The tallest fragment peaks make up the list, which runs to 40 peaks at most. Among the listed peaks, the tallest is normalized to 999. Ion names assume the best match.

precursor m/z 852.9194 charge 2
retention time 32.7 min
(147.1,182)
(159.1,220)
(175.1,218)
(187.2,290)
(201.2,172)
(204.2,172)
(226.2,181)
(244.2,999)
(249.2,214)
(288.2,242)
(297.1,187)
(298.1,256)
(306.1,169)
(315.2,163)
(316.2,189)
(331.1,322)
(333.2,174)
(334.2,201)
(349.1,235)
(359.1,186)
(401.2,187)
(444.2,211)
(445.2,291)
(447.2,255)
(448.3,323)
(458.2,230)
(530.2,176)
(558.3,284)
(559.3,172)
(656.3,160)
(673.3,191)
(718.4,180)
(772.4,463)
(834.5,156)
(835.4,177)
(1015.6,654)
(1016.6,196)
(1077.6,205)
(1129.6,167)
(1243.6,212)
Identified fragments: 147.1 y1 | 244.2 y2 | 359.1 y3 | 458.2 y4 | 718.4 y6 | 1015.6 y9 | 1129.6 y10 | 1243.6 y11 | 349.1 b4 | 226.2 y2-H2O | 331.1 b4-H2O | 444.2 b5-H2O | 445.2 b5-NH3 | 558.3 b6-H2O | 673.3 b7-NH3 | 1016.6 y9 isotope
Peptide call: SGCTINNPAEFIVDPK
Confidence in the match: very strong
Theoretical neutral mass: 1703.8189 Da; Precursor mass error: +3.2 ppm; Intensity explained: 48%; Bonds covered: 9 of 15; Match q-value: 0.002; Measured neutral mass: 1703.824 Da; Order not shown by the fragments: S1-T4, P8-E10, F11-I12

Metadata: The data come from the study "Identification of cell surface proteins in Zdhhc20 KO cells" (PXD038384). Derived from Mus musculus. Experimental condition: material: pancreatic cancer cells; genotype: wild type (parental); extract: cell surface biotinylation enrichment. For digestion, trypsin was used. Instrument: Orbitrap Fusion Lumos, HCD. The fragment scans are low resolution (about ±0.5 m/z).